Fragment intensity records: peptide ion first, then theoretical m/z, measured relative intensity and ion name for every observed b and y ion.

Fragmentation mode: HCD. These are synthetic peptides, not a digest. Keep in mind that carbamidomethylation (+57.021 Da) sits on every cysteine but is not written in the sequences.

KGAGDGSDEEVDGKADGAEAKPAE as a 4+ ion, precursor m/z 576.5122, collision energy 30
- 148.060|110 y1
- 186.124|80 b2
- 219.098|40 y2
- 257.161|40 b3
- 287.135|10 b7^2+
- 314.182|30 b4
- 316.150|749 y3
- 322.666|20 y6^2+
- 344.648|30 b8^2+
- 358.185|20 y7^2+
- 409.170|80 b9^2+
- 429.209|140 b5
- 444.245|140 y4
- 453.225|40 y14^3+
- 473.691|80 b10^2+
- 486.231|80 b6
- 515.282|300 y5
- 543.775|50 y11^2+
- 572.286|380 y12^2+
- 573.263|240 b7
- 629.799|999 y13^2+
- 644.325|210 y6
- 679.333|569 y14^2+
- 688.290|500 b8
- 708.815|20 b15^2+
- 715.362|30 y7
- 743.855|190 y15^2+
- 766.329|20 b16^2+
- 772.384|80 y8
- 794.840|60 b17^2+
- 808.376|30 y16^2+
- 817.332|400 b9
- 830.358|30 b18^2+
- 887.411|60 y9
- 930.398|10 b20^2+
- 946.375|430 b10
- 958.448|90 y10
- 1045.443|30 b11
- 1160.470|20 b12

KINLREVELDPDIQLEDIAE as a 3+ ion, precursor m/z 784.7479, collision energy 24
- 148.060|200 y1
- 219.098|360 y2
- 332.182|40 y3
- 447.209|10 y4
- 491.788|10 b8^2+
- 548.330|40 b9^2+
- 576.251|20 y5
- 605.843|140 b10^2+
- 689.335|20 y6
- 711.883|170 b12^2+
- 768.425|260 b13^2+
- 817.394|20 y7
- 832.454|569 b14^2+
- 888.996|180 b15^2+
- 953.518|150 b16^2+
- 1011.031|999 b17^2+
- 1067.573|370 b18^2+
- 1095.652|20 b9
- 1103.092|110 b19^2+
- 1210.679|60 b10

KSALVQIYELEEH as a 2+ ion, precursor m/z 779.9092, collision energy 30
- 156.077|999 y1
- 216.134|100 b2
- 285.119|340 y2
- 287.171|80 b3
- 400.255|190 b4
- 414.162|180 y3
- 499.324|310 b5
- 516.790|20 b9^2+
- 527.246|200 y4
- 627.382|120 b6
- 656.289|140 y5
- 740.466|170 b7
- 819.352|340 y6
- 903.530|60 b8
- 932.436|190 y7
- 1032.572|110 b9
- 1060.495|230 y8
- 1145.656|70 b10
- 1159.563|190 y9
- 1272.647|40 y10
- 1274.699|80 b11
- 1343.684|40 y11
- 1403.742|50 b12
- 1430.716|20 y12

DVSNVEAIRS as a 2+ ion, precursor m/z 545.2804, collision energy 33
- 215.103|280 b2
- 262.151|120 y2
- 302.135|50 b3
- 337.695|30 y6^2+
- 375.235|80 y3
- 416.178|60 b4
- 446.272|340 y4
- 515.246|100 b5
- 575.315|739 y5
- 674.383|330 y6
- 788.426|290 y7
- 875.458|999 y8

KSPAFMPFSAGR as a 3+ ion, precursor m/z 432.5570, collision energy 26
- 175.119|20 y1
- 232.140|30 y2
- 303.178|60 y3
- 317.669|529 y6^2+
- 380.197|20 b7^2+
- 383.189|20 y7^2+
- 384.224|50 b4
- 390.210|410 y4
- 531.293|490 b5
- 537.278|330 y5
- 634.331|999 y6
- 662.333|250 b6
- 765.371|20 y7

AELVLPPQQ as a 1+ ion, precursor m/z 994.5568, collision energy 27
- 314.171|40 b3
- 372.188|40 y3
- 413.239|70 b4
- 469.241|999 y4
- 526.324|20 b5
- 582.325|70 y5
- 623.376|20 b6

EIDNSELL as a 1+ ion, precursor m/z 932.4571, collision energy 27
- 472.204|392 b4
- 559.236|999 b5
- 688.278|892 b6
- 801.362|595 b7

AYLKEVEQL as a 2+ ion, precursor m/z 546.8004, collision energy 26
- 132.102|500 y1
- 235.108|729 b2
- 260.160|220 y2
- 303.168|20 b5^2+
- 348.192|100 b3
- 389.203|60 y3
- 417.224|140 b7^2+
- 429.750|20 y7^2+
- 476.287|50 b4
- 481.253|240 b8^2+
- 511.282|20 y8^2+
- 605.329|150 b5
- 617.314|20 y5
- 704.398|450 b6
- 745.409|310 y6
- 833.440|999 b7
- 858.493|659 y7
- 961.499|569 b8
- 1021.556|40 y8

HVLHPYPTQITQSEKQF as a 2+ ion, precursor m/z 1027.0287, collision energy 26
- 237.135|210 b2
- 294.145|80 y2
- 350.219|240 b3
- 422.240|220 y3
- 487.278|599 b4
- 638.314|120 y5
- 708.375|80 b12^2+
- 747.394|220 b6
- 751.891|60 b13^2+
- 766.373|40 y6
- 783.894|70 y13^2+
- 816.412|260 b14^2+
- 852.423|80 y14^2+
- 867.421|130 y7
- 880.460|679 b15^2+
- 908.965|240 y15^2+
- 944.489|999 b16^2+
- 945.494|40 b8
- 958.499|90 y16^2+
- 980.505|40 y8
- 1073.553|50 b9
- 1186.637|170 b10
- 1287.684|60 b11
- 1306.664|170 y11
- 1415.743|130 b12
- 1469.727|40 y12
- 1566.780|450 y13
- 1631.818|80 b14
- 1703.839|90 y14
- 1759.913|40 b15

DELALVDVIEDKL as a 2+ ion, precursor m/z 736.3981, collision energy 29
- 132.102|50 y1
- 245.077|999 b2
- 260.197|110 y2
- 358.161|779 b3
- 375.224|160 y3
- 429.198|649 b4
- 504.266|200 y4
- 542.282|260 b5
- 617.350|190 y5
- 641.350|110 b6
- 716.419|150 y6
- 756.377|70 b7
- 831.446|490 y7
- 855.446|80 b8
- 930.514|749 y8
- 968.530|30 b9
- 1043.598|659 y9
- 1114.635|549 y10
- 1227.719|140 y11